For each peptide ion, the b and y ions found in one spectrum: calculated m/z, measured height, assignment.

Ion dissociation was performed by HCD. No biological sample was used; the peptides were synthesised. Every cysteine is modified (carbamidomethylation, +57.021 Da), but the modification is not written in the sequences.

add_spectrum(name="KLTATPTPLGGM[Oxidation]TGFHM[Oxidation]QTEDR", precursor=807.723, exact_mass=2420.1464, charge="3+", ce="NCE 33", peak_list=[
    (175.119,76,"y1"),
    (242.186,41,"b2"),
    (290.146,47,"y2"),
    (343.234,21,"b3"),
    (414.271,36,"b4"),
    (466.698,31,"y7(2+)"),
    (515.319,35,"b5"),
    (520.236,29,"y4"),
    (643.345,19,"b13(2+)"),
    (648.295,25,"y5"),
    (795.330,22,"y6"),
    (854.875,100,"y15(2+)"),
    (932.389,37,"y7"),
    (953.925,65,"y17(2+)"),
    (1498.605,28,"y13")
])

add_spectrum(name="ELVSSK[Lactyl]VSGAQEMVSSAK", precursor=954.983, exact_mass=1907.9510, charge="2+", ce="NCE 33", peak_list=[
    (147.113,62,"y1"),
    (243.134,100,"b2"),
    (305.182,11,"y3"),
    (342.202,19,"b3"),
    (392.214,45,"y4"),
    (429.234,11,"b4"),
    (491.282,22,"y5"),
    (751.365,14,"y7"),
    (890.461,38,"y17(2+)"),
    (902.483,34,"b8"),
    (950.461,16,"y9"),
    (1007.483,27,"y10"),
    (1094.515,90,"y11"),
    (1193.583,33,"y12"),
    (1393.699,28,"y13"),
    (1480.731,35,"y14")
])

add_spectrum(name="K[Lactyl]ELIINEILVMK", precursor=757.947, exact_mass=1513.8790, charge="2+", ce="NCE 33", peak_list=[
    (147.113,100,"y1"),
    (278.153,13,"y2"),
    (330.166,50,"b2"),
    (377.222,9,"y3"),
    (443.250,37,"b3"),
    (490.306,18,"y4"),
    (846.475,12,"y7"),
    (959.559,25,"y8"),
    (1072.643,9,"y9"),
    (1185.728,16,"y10")
])

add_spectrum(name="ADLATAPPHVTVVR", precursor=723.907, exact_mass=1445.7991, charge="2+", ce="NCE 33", peak_list=[
    (175.119,6,"y1"),
    (187.071,3,"b2"),
    (274.187,1,"y2"),
    (300.155,20,"b3"),
    (371.193,6,"b4"),
    (373.256,1,"y3"),
    (404.245,9,"y7(2+)"),
    (452.772,42,"y8(2+)"),
    (472.240,4,"b5"),
    (474.303,5,"y4"),
    (488.290,3,"y9(2+)"),
    (538.814,2,"y10(2+)"),
    (543.277,2,"b6"),
    (573.372,5,"y5"),
    (574.333,2,"y11(2+)"),
    (630.875,1,"y12(2+)"),
    (710.431,4,"y6"),
    (807.484,19,"y7"),
    (904.536,100,"y8"),
    (973.510,1,"b10"),
    (975.573,21,"y9"),
    (1076.621,27,"y10"),
    (1147.658,12,"y11"),
    (1260.742,1,"y12"),
    (1272.695,1,"b13")
])

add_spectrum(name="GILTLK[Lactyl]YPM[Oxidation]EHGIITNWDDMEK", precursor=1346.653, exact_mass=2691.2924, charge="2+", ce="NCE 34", peak_list=[
    (147.113,31,"y1"),
    (171.113,61,"b2"),
    (276.155,36,"y2"),
    (284.197,57,"b3"),
    (385.245,100,"b4"),
    (407.196,29,"y3"),
    (522.223,21,"y4"),
    (637.250,31,"y5")
])

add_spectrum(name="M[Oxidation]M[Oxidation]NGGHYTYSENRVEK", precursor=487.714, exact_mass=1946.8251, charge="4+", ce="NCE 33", peak_list=[
    (147.113,72,"y1"),
    (276.155,15,"y2"),
    (295.078,10,"b2"),
    (323.188,49,"y5(2+)"),
    (330.615,23,"b6(2+)"),
    (375.224,7,"y3"),
    (387.709,6,"y6(2+)"),
    (409.121,4,"b3"),
    (431.225,51,"y7(2+)"),
    (462.671,7,"b8(2+)"),
    (466.142,5,"b4"),
    (475.897,24,"y11(3+)"),
    (494.904,11,"y12(3+)"),
    (512.757,77,"y8(2+)"),
    (513.911,59,"y13(3+)"),
    (523.164,11,"b5"),
    (551.925,30,"y14(3+)"),
    (563.280,96,"y9(2+)"),
    (644.812,70,"y10(2+)"),
    (645.368,43,"y5"),
    (660.223,18,"b6"),
    (713.341,13,"y11(2+)"),
    (741.852,7,"y12(2+)"),
    (770.363,13,"y13(2+)"),
    (774.410,33,"y6"),
    (861.442,100,"y7"),
    (1024.506,32,"y8"),
    (1125.553,15,"y9"),
    (1288.617,8,"y10")
])

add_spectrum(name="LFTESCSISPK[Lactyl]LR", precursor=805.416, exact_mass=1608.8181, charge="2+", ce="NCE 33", peak_list=[
    (175.119,22,"y1"),
    (261.160,43,"b2"),
    (288.203,8,"y2"),
    (362.207,18,"b3"),
    (488.319,2,"y3"),
    (491.250,3,"b4"),
    (585.372,63,"y4"),
    (672.404,100,"y5"),
    (785.488,33,"y6"),
    (872.520,71,"y7")
])

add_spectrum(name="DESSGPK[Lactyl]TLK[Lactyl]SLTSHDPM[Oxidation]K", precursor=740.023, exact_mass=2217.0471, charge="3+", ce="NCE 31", peak_list=[
    (147.113,43,"y1"),
    (196.104,6,"y3(2+)"),
    (245.077,100,"b2"),
    (322.147,9,"y5(2+)"),
    (332.109,8,"b3"),
    (387.169,16,"b7(2+)"),
    (391.201,54,"y3"),
    (416.187,2,"y7(2+)"),
    (419.141,2,"b4"),
    (506.228,12,"y4"),
    (594.293,3,"b10(2+)"),
    (616.303,2,"y10(2+)"),
    (672.845,6,"y11(2+)"),
    (694.351,1,"b12(2+)"),
    (723.369,39,"y12(2+)"),
    (823.427,6,"y13(2+)"),
    (831.367,23,"y7"),
    (871.953,33,"y14(2+)"),
    (900.464,18,"y15(2+)"),
    (943.980,24,"y16(2+)"),
    (944.451,12,"y8"),
    (987.496,28,"y17(2+)"),
    (1031.483,28,"y9"),
    (1036.478,4,"b18(2+)"),
    (1231.599,18,"y10"),
    (1344.683,4,"y11"),
    (1445.730,3,"y12"),
    (1645.847,1,"y13")
])

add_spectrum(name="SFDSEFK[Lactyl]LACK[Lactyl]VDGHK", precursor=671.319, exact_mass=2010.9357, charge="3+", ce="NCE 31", peak_list=[
    (147.113,78,"y1"),
    (235.108,100,"b2"),
    (284.172,13,"y2"),
    (341.193,51,"y3"),
    (350.135,25,"b3"),
    (378.206,8,"y6(2+)"),
    (437.167,4,"b4"),
    (456.220,40,"y4"),
    (555.289,33,"y5"),
    (566.209,12,"b5"),
    (755.405,29,"y6"),
    (778.869,9,"b12(2+)"),
    (864.893,5,"b14(2+)"),
    (1099.556,2,"y9")
])

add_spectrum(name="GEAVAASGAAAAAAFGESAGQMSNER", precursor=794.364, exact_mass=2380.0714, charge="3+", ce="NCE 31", peak_list=[
    (175.119,38,"y1"),
    (187.071,47,"b2"),
    (253.122,1,"y4(2+)"),
    (258.108,100,"b3"),
    (304.162,9,"y2"),
    (357.177,21,"b4"),
    (418.204,19,"y3"),
    (490.217,1,"y9(2+)"),
    (499.251,22,"b6"),
    (505.237,33,"y4"),
    (586.283,8,"b7"),
    (636.277,25,"y5"),
    (643.305,15,"b8"),
    (656.783,5,"y12(2+)"),
    (692.302,5,"y13(2+)"),
    (764.336,14,"y6"),
    (785.379,10,"b10"),
    (798.857,2,"y16(2+)"),
    (821.357,79,"y7"),
    (856.416,8,"b11"),
    (892.394,39,"y8"),
    (898.405,5,"y19(2+)"),
    (927.453,4,"b12"),
    (979.426,31,"y9"),
    (998.490,14,"b13"),
    (1069.527,21,"b14"),
    (1108.469,17,"y10"),
    (1165.490,48,"y11"),
    (1312.559,29,"y12"),
    (1383.596,6,"y13"),
    (1454.633,2,"y14"),
    (1525.670,1,"y15"),
    (1596.707,1,"y16"),
    (1667.744,1,"y17")
])

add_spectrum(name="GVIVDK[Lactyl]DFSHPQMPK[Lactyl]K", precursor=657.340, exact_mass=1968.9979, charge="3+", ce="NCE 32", peak_list=[
    (147.113,52,"y1"),
    (157.097,57,"b2"),
    (270.181,63,"b3"),
    (347.229,11,"y2"),
    (352.194,2,"y5(2+)"),
    (369.250,2,"b4"),
    (400.213,5,"b7(2+)"),
    (400.720,5,"y6(2+)"),
    (444.282,75,"y3"),
    (469.250,3,"y7(2+)"),
    (484.277,1,"b5"),
    (512.766,3,"y8(2+)"),
    (575.322,13,"y4"),
    (586.300,17,"y9(2+)"),
    (634.320,6,"b11(2+)"),
    (643.814,24,"y10(2+)"),
    (703.381,9,"y5"),
    (743.872,21,"y11(2+)"),
    (763.869,2,"b13(2+)"),
    (800.433,45,"y6"),
    (801.385,100,"y12(2+)"),
    (850.919,64,"y13(2+)"),
    (907.461,7,"y14(2+)"),
    (912.453,1,"b15(2+)"),
    (937.492,5,"y7"),
    (946.488,1,"b8"),
    (1024.524,8,"y8"),
    (1171.593,7,"y9"),
    (1286.620,16,"y10"),
    (1486.736,2,"y11"),
    (1526.731,1,"b13"),
    (1601.763,1,"y12")
])

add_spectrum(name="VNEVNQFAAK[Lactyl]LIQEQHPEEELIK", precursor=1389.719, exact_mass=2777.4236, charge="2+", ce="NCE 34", peak_list=[
    (214.119,48,"b2"),
    (343.161,100,"b3"),
    (442.230,21,"b4"),
    (502.324,17,"y4"),
    (857.461,99,"y7"),
    (994.520,28,"y8"),
    (1379.680,30,"y11"),
    (1492.764,27,"y12"),
    (1605.848,25,"y13"),
    (1784.918,23,"b15")
])

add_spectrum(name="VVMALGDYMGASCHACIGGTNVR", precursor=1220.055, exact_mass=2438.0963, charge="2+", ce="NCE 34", peak_list=[
    (175.119,60,"y1"),
    (199.144,69,"b2"),
    (330.185,50,"b3"),
    (401.222,30,"b4"),
    (603.321,54,"y6"),
    (686.354,19,"b7"),
    (716.405,25,"y7"),
    (730.330,21,"y14(2+)"),
    (876.436,51,"y8"),
    (947.473,60,"y9"),
    (1084.532,29,"y10"),
    (1244.562,37,"y11"),
    (1331.594,56,"y12"),
    (1402.631,35,"y13"),
    (1459.653,100,"y14"),
    (1590.693,51,"y15"),
    (1753.757,34,"y16"),
    (1925.805,31,"y18")
])